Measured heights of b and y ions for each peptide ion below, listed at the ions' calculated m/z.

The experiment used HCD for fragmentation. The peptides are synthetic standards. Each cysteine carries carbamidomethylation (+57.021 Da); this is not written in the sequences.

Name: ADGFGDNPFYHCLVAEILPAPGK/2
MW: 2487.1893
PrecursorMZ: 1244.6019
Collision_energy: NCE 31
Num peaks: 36
147.113 5 y1
204.134 8 y2
244.093 2 b3
301.187 100 y3
372.224 6 y4
469.277 56 y5
563.210 1 b6
582.361 12 y6
677.253 3 b7
695.445 3 y7
747.809 2 b13++
797.343 3 b14++
824.488 2 y8
832.862 3 b15++
895.525 5 y9
897.383 7 b16++
906.479 4 y16++
921.374 2 b9
953.925 2 b17++
963.501 4 y17++
994.593 2 y10
1049.525 2 y19++
1084.437 2 b10
1107.677 2 y11
1151.570 3 y21++
1221.496 5 b11
1267.708 4 y12
1381.527 4 b12
1404.767 9 y13
1494.611 5 b13
1567.830 2 y14
1593.679 7 b14
1664.716 4 b15
1793.759 7 b16
1811.951 3 y16
1906.843 5 b17

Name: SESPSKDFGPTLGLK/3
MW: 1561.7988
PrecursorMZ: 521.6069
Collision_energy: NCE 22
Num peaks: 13
217.082 34 b2
304.114 9 b3
314.705 5 y6++
343.216 3 y7++
468.209 2 b9++
581.827 2 y11++
628.403 6 y6
630.353 37 y12++
673.869 100 y13++
685.424 4 y7
731.321 1 b7
738.391 2 y14++
935.411 1 b9

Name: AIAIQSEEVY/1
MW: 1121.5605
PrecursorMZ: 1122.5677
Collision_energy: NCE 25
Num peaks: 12
185.128 9 b2
256.166 35 b3
369.250 32 b4
497.308 34 b5
584.340 18 b6
626.267 3 y5
713.383 29 b7
754.325 20 y6
842.425 90 b8
867.409 10 y7
938.447 4 y8
941.494 100 b9

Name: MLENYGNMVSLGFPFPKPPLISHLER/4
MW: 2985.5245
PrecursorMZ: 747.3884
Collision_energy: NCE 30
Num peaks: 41
175.119 8 y1
245.132 43 b2
321.172 6 y5++
374.174 11 b3
417.246 3 y3
429.591 3 y11+++
478.614 2 y12+++
482.782 1 y8++
488.217 7 b4
510.965 23 y13+++
531.309 80 y9++
554.305 5 y4
559.987 8 y14+++
595.356 3 y10++
641.337 14 y5
643.883 51 y11++
645.700 3 y17+++
651.281 11 b5
708.302 2 b6
717.417 12 y12++
754.421 8 y6
765.943 91 y13++
822.345 15 b7
839.477 20 y14++
857.436 3 b23+++
867.988 67 y15++
924.530 23 y16++
953.386 18 b8
964.557 10 y8
968.046 100 y17++
1017.580 24 y18++
1052.454 3 b9
1061.610 61 y9
1083.101 8 y19++
1139.486 3 b10
1140.122 2 y20++
1168.633 8 y21++
1189.705 1 y10
1286.758 17 y11
1309.592 3 b12
1530.879 3 y13

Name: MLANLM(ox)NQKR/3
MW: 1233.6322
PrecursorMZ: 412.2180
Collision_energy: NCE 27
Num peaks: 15
175.119 17 y1
245.132 13 b2
303.214 4 y2
316.169 2 b3
346.679 3 y5++
403.221 19 y6++
431.272 3 y3
460.243 38 y7++
495.761 100 y8++
543.296 2 b5
545.315 14 y4
552.303 46 y9++
692.351 14 y5
805.435 8 y6
919.478 4 y7

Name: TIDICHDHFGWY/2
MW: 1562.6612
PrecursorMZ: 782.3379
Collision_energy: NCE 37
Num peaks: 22
182.081 13 y1
215.139 60 b2
330.166 100 b3
368.160 12 y2
425.182 2 y3
443.250 6 b4
496.716 10 b8++
570.251 3 b9++
572.250 4 y4
598.761 5 b10++
675.272 3 y10++
709.309 23 y5
740.340 5 b6
824.336 9 y6
855.367 29 b7
961.395 12 y7
992.425 19 b8
1121.426 15 y8
1139.494 4 b9
1196.515 9 b10
1234.510 6 y9
1349.537 13 y10

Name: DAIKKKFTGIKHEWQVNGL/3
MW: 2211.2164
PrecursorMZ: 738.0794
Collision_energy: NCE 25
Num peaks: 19
132.102 11 y1
187.071 6 b2
189.123 22 y2
300.155 6 b3
303.166 28 y3
402.235 6 y4
428.250 6 b4
466.782 6 b8++
551.835 8 b10++
716.373 11 y6
748.933 14 b13++
841.972 17 b14++
892.994 8 y15++
906.002 50 b15++
955.536 100 b16++
957.041 8 y16++
1012.557 36 b17++
1013.583 11 y17++
1041.068 11 b18++

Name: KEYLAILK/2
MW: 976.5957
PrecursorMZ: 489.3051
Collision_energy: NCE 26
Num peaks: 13
147.113 41 y1
258.145 7 b2
260.197 28 y2
373.281 6 y3
421.208 7 b3
444.318 8 y4
534.292 4 b4
557.402 10 y5
605.329 18 b5
718.413 51 b6
720.465 70 y6
831.497 28 b7
849.508 100 y7

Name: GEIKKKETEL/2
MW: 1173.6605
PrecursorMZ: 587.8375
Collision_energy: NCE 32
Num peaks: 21
132.102 8 y1
187.071 31 b2
261.145 4 y2
300.155 8 b3
362.192 6 y3
407.245 5 b7++
428.250 2 b4
438.263 26 y7++
457.769 19 b8++
494.806 63 y8++
522.290 100 b9++
556.345 10 b5
559.327 5 y9++
619.330 22 y5
684.440 8 b6
747.425 51 y6
813.483 17 b7
875.520 47 y7
914.531 11 b8
988.604 12 y8
1043.573 5 b9

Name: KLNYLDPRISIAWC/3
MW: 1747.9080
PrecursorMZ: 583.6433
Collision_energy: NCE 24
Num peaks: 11
179.048 100 y1
365.128 25 y2
436.165 2 y3
501.763 10 y8++
600.840 3 b10++
632.377 1 b5
657.382 13 b11++
692.901 89 b12++
747.404 35 b6
785.941 92 b13++
1384.795 2 b12